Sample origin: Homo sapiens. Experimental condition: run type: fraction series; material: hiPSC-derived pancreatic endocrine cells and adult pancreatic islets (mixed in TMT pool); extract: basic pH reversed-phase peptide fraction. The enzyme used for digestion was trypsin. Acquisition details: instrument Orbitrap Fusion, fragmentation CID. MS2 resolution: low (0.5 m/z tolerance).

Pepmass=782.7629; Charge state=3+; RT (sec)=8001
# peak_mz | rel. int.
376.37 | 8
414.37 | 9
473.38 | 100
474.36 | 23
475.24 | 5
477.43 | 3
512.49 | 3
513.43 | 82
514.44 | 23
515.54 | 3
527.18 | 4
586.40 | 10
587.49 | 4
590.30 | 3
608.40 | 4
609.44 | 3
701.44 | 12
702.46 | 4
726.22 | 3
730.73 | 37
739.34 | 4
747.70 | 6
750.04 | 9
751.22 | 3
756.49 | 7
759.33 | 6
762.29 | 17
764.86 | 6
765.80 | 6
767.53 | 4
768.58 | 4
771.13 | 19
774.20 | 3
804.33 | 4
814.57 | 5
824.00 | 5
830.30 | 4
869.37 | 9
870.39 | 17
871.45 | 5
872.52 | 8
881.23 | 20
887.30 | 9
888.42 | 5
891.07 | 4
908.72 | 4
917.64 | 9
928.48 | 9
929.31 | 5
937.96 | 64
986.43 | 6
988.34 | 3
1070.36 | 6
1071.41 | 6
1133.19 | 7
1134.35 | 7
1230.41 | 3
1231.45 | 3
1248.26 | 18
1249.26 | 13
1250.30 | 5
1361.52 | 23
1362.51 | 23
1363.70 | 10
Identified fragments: 376.37: y1 +K(+229.16), 473.38: y2 +P, 586.40: y3 +L, 701.44: y4 +D, 917.64: y14++, 414.37: b2 +(+229.16)-AI, 513.43: b3 +V, 730.73: b11++, 881.23: b14++ +GED, 937.96: b15++ +L, 750.04: b12-H2O++, 814.57: b13-H2O++, 928.48: b15-H2O++, 869.37: y13++ or y6-H2O, 474.36: y2 13C, 514.44: b3 13C, 587.49: y3 13C, 702.46: y4 13C
Sequence: (+229.16)-AIVPPYSLC(+57.02)QTGEDLPK(+229.16)
Confidence: high, 99%
Next best: none in contention
Modifications: a TMT 6/10/11-plex tag on the N-terminus, carbamidomethylation on C9 and a TMT 6/10/11-plex tag on K17
Molecular formula: C100[13C]8H174N22[15N]2O31S
Monoisotopic mass: 2345.2707 Da
Precursor error: -1.6 ppm
Share of listed intensity explained: 58%
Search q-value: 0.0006
Precursor neutral mass: 2345.267 Da
Stretches of unproven order: A1-I2, P4-T11, G12-E13